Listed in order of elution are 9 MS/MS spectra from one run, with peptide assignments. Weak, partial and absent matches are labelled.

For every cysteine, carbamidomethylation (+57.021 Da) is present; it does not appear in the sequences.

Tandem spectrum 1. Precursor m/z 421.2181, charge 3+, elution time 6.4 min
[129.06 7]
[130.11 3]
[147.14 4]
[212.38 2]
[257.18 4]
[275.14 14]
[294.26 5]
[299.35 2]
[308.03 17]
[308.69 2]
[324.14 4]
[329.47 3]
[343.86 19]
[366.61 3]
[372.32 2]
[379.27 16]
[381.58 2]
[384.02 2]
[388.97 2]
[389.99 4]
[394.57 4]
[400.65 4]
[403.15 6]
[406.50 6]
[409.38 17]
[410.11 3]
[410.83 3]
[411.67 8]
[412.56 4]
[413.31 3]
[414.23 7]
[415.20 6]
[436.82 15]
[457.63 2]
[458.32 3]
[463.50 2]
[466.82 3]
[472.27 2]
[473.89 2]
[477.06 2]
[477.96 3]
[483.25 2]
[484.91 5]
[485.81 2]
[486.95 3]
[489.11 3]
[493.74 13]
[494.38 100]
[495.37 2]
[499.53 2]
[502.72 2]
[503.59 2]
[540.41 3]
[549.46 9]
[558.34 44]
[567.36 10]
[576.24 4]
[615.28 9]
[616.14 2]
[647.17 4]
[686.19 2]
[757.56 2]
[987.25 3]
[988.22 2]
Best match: TYRGHAADDKK
Match probability: 0.99
Next best: nothing close
Modifications: none; Formula: C53H84N18O18; Theoretical neutral mass: 1260.6211 Da; Matched intensity: 60%; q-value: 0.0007; From protein: Small ribosomal subunit protein uS19 (rpsS, A0A2T5IP91); Residues: 79-89
Peak labels: 147.14 (y1); 257.18 (y2-H2O); 275.14 (y2); 308.03 (b5 2+); 343.86 (b6 2+); 379.27 (b7 2+); 403.15 (b3-H2O); 436.82 (b8 2+); 494.38 (b9 2+); 549.46 (b10-H2O 2+); 558.34 (b10 2+); 576.24 (y5); 615.28 (b5); 616.14 (b5 13C); 647.17 (y6); 686.19 (b6); 987.25 (b9); 988.22 (b9 13C)

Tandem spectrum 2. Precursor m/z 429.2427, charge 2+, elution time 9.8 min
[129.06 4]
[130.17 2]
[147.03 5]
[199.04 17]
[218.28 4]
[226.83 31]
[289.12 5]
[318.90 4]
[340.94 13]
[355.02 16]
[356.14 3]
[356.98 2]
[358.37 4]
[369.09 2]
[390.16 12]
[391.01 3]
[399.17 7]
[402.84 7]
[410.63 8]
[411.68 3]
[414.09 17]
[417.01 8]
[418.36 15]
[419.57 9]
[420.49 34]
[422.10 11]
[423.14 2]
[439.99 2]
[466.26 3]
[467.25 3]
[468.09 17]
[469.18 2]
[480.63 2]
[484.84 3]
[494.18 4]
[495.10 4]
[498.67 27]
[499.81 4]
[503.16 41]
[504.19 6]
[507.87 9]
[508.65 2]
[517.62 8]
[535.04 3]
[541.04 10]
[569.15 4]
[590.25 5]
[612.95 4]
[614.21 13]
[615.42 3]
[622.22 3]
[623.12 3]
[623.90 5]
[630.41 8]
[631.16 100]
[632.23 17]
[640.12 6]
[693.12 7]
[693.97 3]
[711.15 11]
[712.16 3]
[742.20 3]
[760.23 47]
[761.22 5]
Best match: PEQITAAK
Match probability: 0.99
Next best: nothing close
Modifications: none; Formula: C37H64N10O13; Theoretical neutral mass: 856.4654 Da; Matched intensity: 64%; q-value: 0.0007; From protein: Large ribosomal subunit protein uL22 (rplV, A0A2T5IP96); Residues: 2-9
Peak labels: 147.03 (y1); 199.04 (a2); 226.83 (b2); 289.12 (y3); 355.02 (b3); 356.14 (b3 13C); 390.16 (y4); 391.01 (y4 13C); 420.49 (prec-H2O 2+); 468.09 (b4); 469.18 (b4 13C); 503.16 (y5); 504.19 (y5 13C); 569.15 (b5); 614.21 (y6-NH3); 622.22 (b6-H2O); 631.16 (y6); 632.23 (y6 13C); 640.12 (b6); 693.12 (b7-H2O); 693.97 (b7-H2O 13C); 711.15 (b7); 712.16 (b7 13C); 742.20 (y7-H2O); 760.23 (y7); 761.22 (y7 13C)

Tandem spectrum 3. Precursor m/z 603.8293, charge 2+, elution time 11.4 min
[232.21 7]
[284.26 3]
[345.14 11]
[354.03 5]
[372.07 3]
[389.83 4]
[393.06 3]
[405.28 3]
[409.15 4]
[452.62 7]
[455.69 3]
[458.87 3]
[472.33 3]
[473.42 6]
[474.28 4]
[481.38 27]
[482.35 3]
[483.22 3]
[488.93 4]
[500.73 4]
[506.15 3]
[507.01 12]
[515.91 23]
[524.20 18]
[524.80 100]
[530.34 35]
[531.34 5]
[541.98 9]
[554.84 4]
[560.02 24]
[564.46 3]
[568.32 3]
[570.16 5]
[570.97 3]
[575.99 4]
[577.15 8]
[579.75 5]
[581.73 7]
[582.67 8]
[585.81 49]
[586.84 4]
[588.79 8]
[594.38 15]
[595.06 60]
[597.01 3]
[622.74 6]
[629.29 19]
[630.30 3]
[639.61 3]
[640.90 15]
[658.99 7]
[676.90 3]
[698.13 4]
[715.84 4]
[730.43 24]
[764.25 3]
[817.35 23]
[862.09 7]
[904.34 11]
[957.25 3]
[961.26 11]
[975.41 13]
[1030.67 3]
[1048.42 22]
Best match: SASGSSTVGKLGR
Match probability: 0.99
Next best: nothing close
Modifications: none; Formula: C48H87N17O19; Theoretical neutral mass: 1205.6364 Da; Matched intensity: 59%; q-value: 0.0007; From protein: Uncharacterized protein YoxC (C8U37_109118, A0A2T5IKK5); Residues: 119-131
Peak labels: 232.21 (y2); 345.14 (y3); 372.07 (b5-H2O); 481.38 (y10 2+); 515.91 (y11-H2O 2+); 524.80 (y11 2+); 530.34 (y5); 531.34 (y5 13C); 560.02 (b7-H2O or y12 2+); 595.06 (prec-H2O 2+); 629.29 (y6); 630.30 (y6 13C); 730.43 (y7); 817.35 (y8); 904.34 (y9); 961.26 (y10); 975.41 (b11); 1048.42 (y11)

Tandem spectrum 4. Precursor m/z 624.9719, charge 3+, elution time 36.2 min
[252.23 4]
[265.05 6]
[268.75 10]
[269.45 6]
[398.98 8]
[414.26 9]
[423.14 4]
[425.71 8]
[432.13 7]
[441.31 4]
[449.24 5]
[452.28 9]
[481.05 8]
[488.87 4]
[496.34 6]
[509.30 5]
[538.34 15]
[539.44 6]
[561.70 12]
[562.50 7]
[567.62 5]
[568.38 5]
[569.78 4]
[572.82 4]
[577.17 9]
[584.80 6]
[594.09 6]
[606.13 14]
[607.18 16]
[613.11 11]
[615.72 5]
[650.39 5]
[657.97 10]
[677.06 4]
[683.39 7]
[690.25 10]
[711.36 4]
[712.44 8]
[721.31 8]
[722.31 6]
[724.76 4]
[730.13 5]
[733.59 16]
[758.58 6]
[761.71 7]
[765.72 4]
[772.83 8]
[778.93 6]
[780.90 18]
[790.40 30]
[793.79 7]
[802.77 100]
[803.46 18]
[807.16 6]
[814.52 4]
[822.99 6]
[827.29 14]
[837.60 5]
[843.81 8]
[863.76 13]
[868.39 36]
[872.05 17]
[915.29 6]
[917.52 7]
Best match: HMYGMNERQFATLFK
Match probability: 0.99
Next best: nothing close
Modifications: none; Formula: C84H125N23O22S2; Theoretical neutral mass: 1871.8811 Da; Matched intensity: 32%; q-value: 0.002; From protein: Small ribosomal subunit protein uS4 (rpsD, A0A2T5IR70); Residues: 59-73
Peak labels: 414.26 (b3-H2O); 683.39 (b11 2+); 721.31 (y12 2+); 790.40 (b13 2+); 802.77 (y13 2+); 863.76 (b14 2+); 868.39 (y14 2+)

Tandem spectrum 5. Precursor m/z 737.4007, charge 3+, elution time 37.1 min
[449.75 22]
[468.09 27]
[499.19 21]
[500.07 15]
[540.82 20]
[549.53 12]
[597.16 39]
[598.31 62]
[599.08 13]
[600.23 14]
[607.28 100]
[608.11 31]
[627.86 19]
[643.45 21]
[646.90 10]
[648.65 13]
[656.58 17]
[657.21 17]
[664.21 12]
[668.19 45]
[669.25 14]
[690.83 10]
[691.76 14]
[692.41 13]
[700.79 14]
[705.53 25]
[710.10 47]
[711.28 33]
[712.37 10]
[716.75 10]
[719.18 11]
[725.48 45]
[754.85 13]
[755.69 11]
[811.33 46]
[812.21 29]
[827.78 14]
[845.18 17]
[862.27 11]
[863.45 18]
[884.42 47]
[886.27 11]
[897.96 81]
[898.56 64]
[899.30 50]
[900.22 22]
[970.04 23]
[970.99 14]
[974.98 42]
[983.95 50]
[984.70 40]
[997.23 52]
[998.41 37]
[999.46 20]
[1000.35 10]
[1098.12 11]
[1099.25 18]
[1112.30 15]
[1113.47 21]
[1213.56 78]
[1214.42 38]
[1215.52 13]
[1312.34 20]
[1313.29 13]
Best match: VLDRLASELTDVSTIESHPK
Match probability: 0.99
Next best: nothing close
Modifications: none; Formula: C95H160N26O34; Theoretical neutral mass: 2209.1590 Da; Matched intensity: 51%; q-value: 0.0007; From protein: Translation initiation factor IF-3 (infC, A0A2T5IQY1); Residues: 132-151
Peak labels: 449.75 (y8 2+); 468.09 (y4); 499.19 (b9 2+ or y9 2+); 540.82 (b10-H2O 2+); 549.53 (b10 2+); 597.16 (y5); 598.31 (b11-H2O 2+ or y11-H2O 2+); 607.28 (y11 2+ or b11 2+); 657.21 (b12 2+); 664.21 (y12 2+); 668.19 (b6); 669.25 (b6 13C); 700.79 (b13 2+); 710.10 (y6); 811.33 (y7); 812.21 (y7 13C); 884.42 (b8); 898.56 (y8); 974.98 (b18-H2O 2+); 983.95 (b18 2+); 997.23 (y9 or b9); 1112.30 (y10); 1213.56 (y11 or b11)

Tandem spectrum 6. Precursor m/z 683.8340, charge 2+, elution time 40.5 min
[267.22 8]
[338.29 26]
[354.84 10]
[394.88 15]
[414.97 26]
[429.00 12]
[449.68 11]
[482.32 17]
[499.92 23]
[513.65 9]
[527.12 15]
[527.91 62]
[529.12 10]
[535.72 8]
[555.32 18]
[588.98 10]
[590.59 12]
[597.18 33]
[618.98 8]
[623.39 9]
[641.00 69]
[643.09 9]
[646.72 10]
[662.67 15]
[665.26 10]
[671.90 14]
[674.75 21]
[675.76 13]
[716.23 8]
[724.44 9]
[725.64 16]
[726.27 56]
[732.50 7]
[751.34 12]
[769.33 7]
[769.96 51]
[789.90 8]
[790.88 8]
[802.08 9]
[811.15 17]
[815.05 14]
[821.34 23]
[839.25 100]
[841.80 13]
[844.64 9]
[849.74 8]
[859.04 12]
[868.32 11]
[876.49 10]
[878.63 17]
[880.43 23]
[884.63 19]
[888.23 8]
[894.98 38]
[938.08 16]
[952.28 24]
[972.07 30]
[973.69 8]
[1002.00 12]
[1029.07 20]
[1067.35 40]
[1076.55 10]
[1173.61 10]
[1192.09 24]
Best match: DALDILEDSGYR
Match probability: 0.99
Next best: nothing close
Modifications: none; Formula: C58H91N15O23; Theoretical neutral mass: 1365.6412 Da; Matched intensity: 45%; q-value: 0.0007; From protein: CBS domain-containing protein (C8U37_11751, A0A2T5IF51); Residues: 24-35
Peak labels: 394.88 (y3); 414.97 (b4); 527.91 (b5); 590.59 (y10 2+); 597.18 (y5); 641.00 (b6); 674.75 (prec-H2O 2+); 726.27 (y6); 769.96 (b7); 839.25 (y7); 952.28 (y8); 972.07 (b9); 1067.35 (y9)

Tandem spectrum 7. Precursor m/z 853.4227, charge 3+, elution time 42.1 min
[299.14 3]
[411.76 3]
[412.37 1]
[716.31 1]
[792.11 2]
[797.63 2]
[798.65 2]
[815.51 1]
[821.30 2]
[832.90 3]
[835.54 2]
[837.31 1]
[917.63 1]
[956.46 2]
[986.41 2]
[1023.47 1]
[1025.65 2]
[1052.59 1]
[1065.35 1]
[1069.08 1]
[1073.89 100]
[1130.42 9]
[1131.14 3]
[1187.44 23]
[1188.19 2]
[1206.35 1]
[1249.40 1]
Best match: ALNLPSDESLIM[Oxidation]FSKETGEGFEK
Match probability: 0.60
Next best: nothing close
Peak labels: 299.14 (b3); 1073.89 (y19 2+); 1130.42 (y20 2+); 1187.44 (y21 2+)

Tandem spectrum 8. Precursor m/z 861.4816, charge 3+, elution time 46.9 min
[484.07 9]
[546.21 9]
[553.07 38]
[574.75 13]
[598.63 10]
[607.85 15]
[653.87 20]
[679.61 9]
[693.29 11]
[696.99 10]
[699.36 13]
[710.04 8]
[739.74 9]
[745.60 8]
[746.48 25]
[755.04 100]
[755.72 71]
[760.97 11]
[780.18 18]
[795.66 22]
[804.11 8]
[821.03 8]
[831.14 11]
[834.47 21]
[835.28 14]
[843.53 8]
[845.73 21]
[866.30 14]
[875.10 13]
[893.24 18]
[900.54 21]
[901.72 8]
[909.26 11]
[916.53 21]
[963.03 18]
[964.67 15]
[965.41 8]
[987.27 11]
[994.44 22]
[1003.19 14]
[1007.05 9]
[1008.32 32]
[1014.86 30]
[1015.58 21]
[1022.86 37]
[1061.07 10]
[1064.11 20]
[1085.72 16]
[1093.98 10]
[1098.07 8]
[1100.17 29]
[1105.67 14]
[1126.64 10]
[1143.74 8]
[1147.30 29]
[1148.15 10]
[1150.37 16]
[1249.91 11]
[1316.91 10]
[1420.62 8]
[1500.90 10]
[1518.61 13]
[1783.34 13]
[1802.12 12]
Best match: VAIVGITPIVTPGVGVTDLSM[Oxidation]EELR
Match probability: 0.90
Next best: nothing close
Modifications: oxidation on M21; Formula: C114H196N28O37S; Theoretical neutral mass: 2581.4037 Da; Matched intensity: 21%; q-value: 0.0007; From protein: Phosphate-binding protein (C8U37_106148, A0A2T5IMM3); Residues: 102-126
Peak labels: 546.21 (y4); 553.07 (b6); 693.29 (y5); 780.18 (y6); 845.73 (b18 2+); 893.24 (y7); 916.53 (y17 2+); 965.41 (y18 2+); 1008.32 (y8); 1015.58 (y19 2+); 1150.37 (y22 2+); 1518.61 (y14)

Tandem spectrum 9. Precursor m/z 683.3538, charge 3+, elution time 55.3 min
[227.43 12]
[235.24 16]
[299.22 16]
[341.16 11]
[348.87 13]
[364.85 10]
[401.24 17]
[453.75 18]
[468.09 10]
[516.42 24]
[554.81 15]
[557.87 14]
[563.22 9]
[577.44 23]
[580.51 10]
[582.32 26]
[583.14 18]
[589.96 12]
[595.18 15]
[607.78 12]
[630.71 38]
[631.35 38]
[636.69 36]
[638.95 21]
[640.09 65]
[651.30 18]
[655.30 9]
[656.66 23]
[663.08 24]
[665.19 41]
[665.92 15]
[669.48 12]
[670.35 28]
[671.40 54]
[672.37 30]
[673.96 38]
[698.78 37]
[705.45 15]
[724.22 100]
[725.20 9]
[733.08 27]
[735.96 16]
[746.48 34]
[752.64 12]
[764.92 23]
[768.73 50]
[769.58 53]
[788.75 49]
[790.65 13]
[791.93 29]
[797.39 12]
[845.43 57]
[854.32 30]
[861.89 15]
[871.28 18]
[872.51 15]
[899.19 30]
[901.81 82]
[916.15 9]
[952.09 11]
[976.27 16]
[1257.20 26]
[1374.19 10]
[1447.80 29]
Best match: INLLEWFNENTPDTITK
Match probability: 0.90
Next best: nothing close
Modifications: none; Formula: C93H142N22O30; Theoretical neutral mass: 2047.0262 Da; Matched intensity: 13%; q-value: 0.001; From protein: Uncharacterized protein (C8U37_106103, A0A2T5IMC7); Residues: 159-175
Peak labels: 341.16 (b3); 557.87 (y10-H2O 2+); 577.44 (y5); 580.51 (b9 2+); 640.09 (y11 2+); 769.58 (b6); 854.32 (y14 2+)

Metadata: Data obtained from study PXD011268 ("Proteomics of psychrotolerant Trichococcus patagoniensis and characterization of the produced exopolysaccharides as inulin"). The sample originates from Trichococcus patagoniensis. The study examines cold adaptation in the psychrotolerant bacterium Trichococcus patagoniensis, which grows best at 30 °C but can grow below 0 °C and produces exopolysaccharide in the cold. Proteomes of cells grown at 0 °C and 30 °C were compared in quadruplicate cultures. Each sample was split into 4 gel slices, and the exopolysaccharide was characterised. The sample: strain: DSM 18806T; material: cells; treatment: growth at 0 °C; extract: French press lysate, in-gel tryptic digest; fraction: gel slice d. Cleaved with trypsin. The peptide ions were fragmented by CID; the mass spectrometer was LTQ Orbitrap. Fragment m/z values are accurate only to about 0.5.